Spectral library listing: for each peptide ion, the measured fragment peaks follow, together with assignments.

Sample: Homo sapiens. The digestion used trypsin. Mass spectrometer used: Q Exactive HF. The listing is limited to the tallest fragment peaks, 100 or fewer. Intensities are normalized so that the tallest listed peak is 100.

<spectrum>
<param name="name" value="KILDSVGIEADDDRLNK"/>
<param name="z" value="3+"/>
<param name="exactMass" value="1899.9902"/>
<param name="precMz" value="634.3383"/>
<productMz>143.118 147.113 159.113 171.113 173.092 187.108 197.165 199.181 203.066 214.191 217.137 224.176 225.160 226.118 227.175 229.119 242.186 244.129 261.156 265.675 271.214 280.112 284.124 291.166 298.139 300.155 308.107 316.150 323.188 327.275 329.216 337.263 342.202 355.272 357.214 359.157 369.213 380.703 387.223 397.208 421.189 438.213 444.245 454.230 470.296 472.242 473.734 517.274 529.251 530.340 538.254 539.320 540.313 557.331 585.321 594.797 623.309 645.368 656.398 672.839 685.427 695.408 696.401 713.420 716.359 743.375 747.360 760.395 773.874 798.510 818.367 826.505 830.418 830.915 846.433 857.413 858.397 875.422 886.953 928.448 929.425 930.416 946.460 948.444 955.546 959.518 1040.482 1057.488 1058.492 1059.479 1075.501 1100.497 1117.517 1188.585 1227.600 1228.591 1245.608 1286.611 1431.712 1546.748</productMz>
<i>27.5 18.6 15.1 17.4 7.8 6.9 52.5 8.3 9.2 13.0 7.3 13.5 10.6 9.5 7.2 22.7 10.3 14.8 11.6 8.4 6.6 46.0 11.6 6.3 17.8 6.7 31.6 28.3 8.8 7.4 6.8 11.6 7.4 11.3 9.9 25.2 11.2 8.5 6.5 12.2 17.4 7.1 9.5 8.9 11.1 17.2 15.1 10.0 16.0 24.2 16.4 10.3 6.3 18.5 6.5 8.8 25.6 48.1 10.8 11.6 10.2 7.0 10.0 65.1 14.6 8.6 26.5 44.6 14.5 7.5 14.8 27.0 17.8 22.1 18.9 6.5 12.1 58.7 7.1 6.6 23.5 11.5 100.0 16.8 6.9 12.3 7.3 22.5 32.7 11.4 97.5 6.9 10.0 17.3 7.4 8.6 62.6 6.3 6.9 7.1</i>
<label>"internal-GI-CO" "y1" "internal-SV-CO" "internal-GI" "" "internal-SV" "" "internal-IL-CO" "internal-DS" "a2" "" "b2-H2O" "b2-NH3" "" "internal-IL" "internal-LD" "b2" "y2-NH3" "y2" "y4^2" "" "" "" "" "internal-LDS-H2O" "internal-GIE" "" "internal-LDS" "y5^2" "a3" "" "b3-H2O" "internal-ILD" "b3" "b7^2" "internal-DSVG" "" "y6^2" "" "" "" "y7^2" "" "" "b4" "" "y8^2" "" "y9-H2O^2" "y4" "y9^2" "b5-H2O" "" "b5" "" "y10^2" "y11^2" "y5" "b6" "y12^2" "a7" "b7-H2O" "" "b7" "y13^2" "y6-NH3" "" "y6" "y14^2" "a8" "" "b8" "y15^2" "y15^2+i" "" "y7-H2O" "y7-NH3" "y7" "y16^2" "y8-H2O" "y8-NH3" "" "y8" "" "b9" "" "" "y9-H2O" "" "" "y9" "" "" "y10" "y11-H2O" "y11-NH3" "y11" "" "y13" "y14"</label>
</spectrum>
Confidence: almost certain